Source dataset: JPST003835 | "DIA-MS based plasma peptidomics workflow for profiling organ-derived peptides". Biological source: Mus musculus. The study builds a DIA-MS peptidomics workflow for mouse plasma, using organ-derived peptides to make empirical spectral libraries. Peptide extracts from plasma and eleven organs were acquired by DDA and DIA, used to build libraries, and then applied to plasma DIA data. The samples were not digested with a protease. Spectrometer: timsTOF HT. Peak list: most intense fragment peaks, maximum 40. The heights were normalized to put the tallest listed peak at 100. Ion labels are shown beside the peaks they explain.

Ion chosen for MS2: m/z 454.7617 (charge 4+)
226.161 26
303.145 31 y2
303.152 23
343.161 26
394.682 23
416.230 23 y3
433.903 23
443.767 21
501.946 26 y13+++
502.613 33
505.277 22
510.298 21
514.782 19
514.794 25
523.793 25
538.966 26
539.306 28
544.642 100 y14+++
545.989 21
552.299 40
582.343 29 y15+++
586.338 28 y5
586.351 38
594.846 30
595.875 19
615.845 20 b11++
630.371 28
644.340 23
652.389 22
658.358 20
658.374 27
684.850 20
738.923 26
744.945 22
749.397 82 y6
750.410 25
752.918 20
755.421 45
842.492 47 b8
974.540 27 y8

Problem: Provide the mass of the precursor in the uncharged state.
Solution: 1815.018 Da = 4 × (m/z − 1.00728).

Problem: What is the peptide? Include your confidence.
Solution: ALKTRGNTPKYGLIFH, probability 0.99

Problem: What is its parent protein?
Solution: Nucleolar protein 56 (Nop56, Q9D6Z1), residues 338 to 353.

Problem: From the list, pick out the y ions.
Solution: y2, y3, y5, y6, y8, y13, y14 and y15.